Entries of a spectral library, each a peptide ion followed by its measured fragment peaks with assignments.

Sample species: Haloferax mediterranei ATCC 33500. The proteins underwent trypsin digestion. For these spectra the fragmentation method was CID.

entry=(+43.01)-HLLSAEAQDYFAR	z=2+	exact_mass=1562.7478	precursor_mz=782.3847
86.093 (31%)
110.067 (21%)
116.071 (15%)
120.078 (44%) (imm. F)
153.079 (37%) (a1)
175.111 (19%)
181.069 (100%) (b1)
191.120 (24%)
223.154 (21%)
251.146 (23%)
266.155 (14%)
270.129 (13%)
271.152 (12%)
282.180 (21%)
283.145 (16%)
294.158 (97%) (b2)
343.236 (12%)
363.215 (21%)
379.241 (21%) (a3)
390.211 (25%)
394.234 (19%)
395.169 (18%)
407.232 (59%) (b3)
416.208 (14%)
521.299 (14%)
556.288 (33%) (y4)
566.292 (20%)
587.728 (26%)
612.713 (17%)
623.343 (14%)
651.348 (15%)
664.956 (16%)
677.332 (14%)
677.408 (13%)
677.865 (21%)
680.343 (14%)
692.836 (19%)
694.344 (23%) (b6)
698.129 (25%)
702.845 (32%)
711.335 (23%)
725.316 (12%)
760.878 (64%)
761.263 (12%)
765.376 (18%) (b7)
772.853 (14%)
773.238 (13%)
773.354 (15%)
773.577 (25%)
773.864 (49%) (precursor-NH3 2+)
776.224 (22%)
799.373 (29%) (y6)
871.406 (35%)
999.451 (48%) (y8)
1000.422 (17%)
1008.453 (12%)
1021.476 (15%)
1157.509 (44%) (y10)
1158.535 (37%)
1196.561 (12%)
1264.631 (12%)
1270.608 (41%) (y11)
1383.687 (14%) (y12)
1384.641 (17%)
//
Confidence in the match: highly likely

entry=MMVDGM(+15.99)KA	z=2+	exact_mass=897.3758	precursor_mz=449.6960
56.048 (5%)
72.079 (10%) (imm. V)
74.060 (19%)
86.095 (8%)
104.052 (100%) (imm. M)
123.055 (8%)
129.103 (15%)
148.115 (7%)
167.019 (4%)
187.089 (56%)
190.071 (9%)
193.134 (7%)
203.121 (5%)
218.149 (7%) (y2)
234.122 (5%)
235.092 (76%) (a2)
238.093 (7%)
240.936 (5%)
263.088 (39%) (b2)
265.077 (11%)
274.119 (7%)
276.135 (6%) (int(M(+15.99)K))
285.180 (5%)
306.844 (6%)
318.652 (9%) (y6 2+)
334.153 (4%)
344.798 (5%)
348.538 (5%)
358.203 (4%)
362.151 (4%) (b3)
365.259 (6%)
366.402 (5%)
367.317 (6%)
368.791 (9%)
374.078 (5%)
375.134 (4%)
379.349 (5%)
384.669 (5%)
385.181 (7%)
390.851 (11%)
397.166 (11%)
398.165 (7%)
401.074 (11%)
403.678 (7%)
406.812 (6%)
408.164 (7%)
411.996 (6%)
413.233 (5%)
419.677 (21%)
422.208 (10%) (y4)
425.690 (5%)
426.747 (4%)
427.819 (16%)
432.003 (8%)
437.866 (7%)
440.191 (10%)
441.228 (17%)
443.998 (6%)
466.249 (5%)
473.239 (11%)
537.232 (32%) (y5)
572.307 (17%)
636.305 (67%) (y6)
767.337 (18%) (y7)
//
Confidence in the match: almost certain

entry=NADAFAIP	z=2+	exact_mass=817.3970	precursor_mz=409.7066
58.026 (4%)
70.065 (20%) (imm. P)
72.080 (7%)
86.096 (47%) (imm. L/I)
88.038 (7%) (imm. D)
114.916 (4%)
115.084 (5%)
116.070 (100%) (y1)
129.103 (4%)
143.109 (8%)
146.094 (7%)
177.605 (4%)
186.084 (4%) (b2)
202.114 (5%)
230.154 (4%)
234.029 (3%)
256.902 (4%)
301.117 (12%) (b3)
304.600 (8%)
310.143 (4%)
327.123 (5%)
328.810 (3%)
344.668 (8%)
347.188 (5%)
356.480 (8%)
358.203 (4%)
362.970 (5%)
363.165 (4%)
363.412 (8%)
367.543 (5%)
368.002 (6%)
372.149 (6%) (b4)
378.666 (4%)
386.181 (5%)
387.126 (8%)
387.163 (4%)
387.494 (8%)
387.662 (6%)
391.296 (5%)
394.822 (4%)
394.920 (8%)
405.179 (3%)
440.203 (4%)
456.186 (7%)
458.196 (4%)
473.269 (6%)
474.202 (3%)
485.161 (4%)
501.691 (4%)
502.195 (7%) (b5-NH3)
504.233 (3%)
508.895 (3%)
510.216 (6%)
519.211 (6%) (b5)
540.532 (5%)
559.288 (4%)
573.230 (6%) (b6-NH3)
574.225 (9%)
589.284 (4%)
590.256 (20%) (b6)
662.629 (3%)
669.290 (4%)
686.314 (4%) (b7-NH3)
722.833 (6%)
//
Confidence in the match: almost certain

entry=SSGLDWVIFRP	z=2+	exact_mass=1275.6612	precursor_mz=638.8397
60.044 (11%) (a1)
72.080 (19%) (imm. V)
86.096 (80%) (imm. L/I)
100.661 (10%)
104.051 (10%)
116.069 (35%) (y1)
120.081 (23%) (imm. F)
143.114 (14%)
144.111 (10%)
147.077 (52%) (a2)
159.089 (10%)
175.070 (37%) (b2)
184.095 (13%)
185.049 (13%)
201.100 (15%)
213.123 (20%)
214.083 (54%) (b3-H2O)
232.091 (48%) (b3)
233.090 (23%)
272.171 (58%) (y2)
286.143 (20%)
304.179 (14%)
317.182 (50%) (a4)
345.178 (40%) (b4)
388.213 (10%)
417.261 (11%) (int(IFR))
419.240 (65%) (y3)
427.211 (9%)
432.750 (9%)
442.188 (11%) (b5-H2O)
460.207 (38%) (b5)
471.203 (11%)
494.779 (11%)
531.252 (10%)
532.328 (91%) (y4)
538.292 (10%)
541.234 (11%)
567.311 (11%)
571.182 (18%)
572.996 (20%)
581.302 (49%) (b10 2+)
581.793 (12%)
596.680 (11%)
598.786 (11%)
628.258 (10%)
629.559 (11%)
629.837 (68%) (precursor-H2O 2+)
631.392 (100%) (y5)
632.336 (27%)
634.275 (30%)
635.943 (12%)
646.278 (33%) (b6)
665.290 (12%)
727.332 (15%) (b7-H2O)
744.822 (10%)
745.357 (25%) (b7)
748.317 (11%)
749.666 (9%)
769.287 (11%)
817.469 (40%) (y6)
932.496 (65%) (y7)
933.512 (32%)
1102.591 (14%) (y9)
1161.581 (11%)
//
Confidence in the match: almost certain